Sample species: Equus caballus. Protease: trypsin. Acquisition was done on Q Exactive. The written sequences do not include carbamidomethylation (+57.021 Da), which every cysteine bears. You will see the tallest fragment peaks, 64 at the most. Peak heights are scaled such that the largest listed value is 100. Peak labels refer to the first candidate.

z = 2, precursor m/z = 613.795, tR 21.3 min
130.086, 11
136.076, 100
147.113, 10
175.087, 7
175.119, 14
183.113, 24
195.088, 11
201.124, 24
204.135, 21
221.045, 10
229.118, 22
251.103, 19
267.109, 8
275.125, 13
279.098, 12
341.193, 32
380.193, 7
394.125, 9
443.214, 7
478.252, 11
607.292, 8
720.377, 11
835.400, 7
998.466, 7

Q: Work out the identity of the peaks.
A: y1 +K 147.113, y2 +G 204.135, y3 +H 341.193, y4 +H 478.252, y5 +E 607.292, y6 +L 720.377, y7 +D 835.400, y8 +Y 998.466, b2 +LD 229.118, y1-NH3 130.086, a2 201.124, internal HG 195.088, internal DY-CO 251.103, internal EH 267.109, internal HH 275.125, internal DY 279.098, internal LEH 380.193, internal DYD 394.125, immonium Y 136.076

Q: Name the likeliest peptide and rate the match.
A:
  LDYDLEHHGK [99%]

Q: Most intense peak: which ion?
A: What appears at m/z 136.076 is immonium Y, namely the immonium ion of tyrosine.

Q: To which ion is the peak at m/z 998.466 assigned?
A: m/z: 998.466 | Ion: y8 | Description: the last 8 residues (YDLEHHGK), charge 1+

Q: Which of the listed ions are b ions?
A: b2.